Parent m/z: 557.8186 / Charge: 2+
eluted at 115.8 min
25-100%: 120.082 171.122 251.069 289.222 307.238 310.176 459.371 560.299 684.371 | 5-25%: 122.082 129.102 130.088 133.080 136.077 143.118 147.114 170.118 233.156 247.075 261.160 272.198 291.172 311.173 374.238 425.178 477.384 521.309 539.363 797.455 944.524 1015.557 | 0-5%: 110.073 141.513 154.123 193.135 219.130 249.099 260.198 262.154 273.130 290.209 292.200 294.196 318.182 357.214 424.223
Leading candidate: VAFLYFNLK (99%)
Modifications: none
Chemical formula: C57H83N11O12
Monoisotopic mass: 1113.6223 Da
Error: +0.3 ppm
Explained intensity: 33%
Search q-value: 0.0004
Measured neutral mass: 1113.623 Da
Residues whose order the peaks leave open: none
Fragment ions:
147.114,y1
260.198,y2
374.238,y3
521.309,y4
261.160,y4++
684.371,y5
797.455,y6
944.524,y7
1015.557,y8
318.182,b3
129.102,y1-H2O
130.088,y1-NH3
357.214,y3-NH3
143.118,a2
424.223,internal FLY
120.082,immonium F
136.077,immonium Y

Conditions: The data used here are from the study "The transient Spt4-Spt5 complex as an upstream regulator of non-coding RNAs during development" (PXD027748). Source species: Paramecium tetraurelia. Sample details: material: whole-cell extract; time: beginning of sexual cycle (meiosis); medium: WGP medium, then starved; extract: anti-FLAG immunoprecipitate. Enzyme: trypsin. Instrument of acquisition: Q Exactive.